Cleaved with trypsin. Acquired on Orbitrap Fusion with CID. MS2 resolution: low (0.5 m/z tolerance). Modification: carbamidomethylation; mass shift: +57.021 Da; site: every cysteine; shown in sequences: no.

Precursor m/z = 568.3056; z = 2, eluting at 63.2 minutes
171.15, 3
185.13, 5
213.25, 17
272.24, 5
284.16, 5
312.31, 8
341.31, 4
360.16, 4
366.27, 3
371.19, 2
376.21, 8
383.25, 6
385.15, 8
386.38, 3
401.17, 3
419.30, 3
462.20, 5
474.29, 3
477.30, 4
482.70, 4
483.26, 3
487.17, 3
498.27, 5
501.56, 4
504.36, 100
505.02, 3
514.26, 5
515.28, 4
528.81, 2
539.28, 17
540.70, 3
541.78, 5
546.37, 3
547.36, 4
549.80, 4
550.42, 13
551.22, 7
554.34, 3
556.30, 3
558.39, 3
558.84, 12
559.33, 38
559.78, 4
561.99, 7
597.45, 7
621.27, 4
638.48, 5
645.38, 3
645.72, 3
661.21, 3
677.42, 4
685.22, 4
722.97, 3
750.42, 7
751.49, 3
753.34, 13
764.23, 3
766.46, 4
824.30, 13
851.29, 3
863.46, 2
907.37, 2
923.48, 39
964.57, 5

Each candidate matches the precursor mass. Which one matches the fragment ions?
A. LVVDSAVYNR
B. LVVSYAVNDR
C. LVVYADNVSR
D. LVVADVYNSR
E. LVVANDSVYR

D, which is LVVADVYNSR. The matched b and y ions number 7 for A, 6 for B, 7 for C, 12 for D and 7 for E.

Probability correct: 0.99
Annotation: 185.13: a2 | 213.25: b2 | 284.16: a3 | 312.31: b3 | 376.21: y3 | 383.25: b4 | 498.27: b5 | 539.28: y4 | 559.33: p-H2O++ | 597.45: b6 | 753.34: y6 | 824.30: y7 | 923.48: y8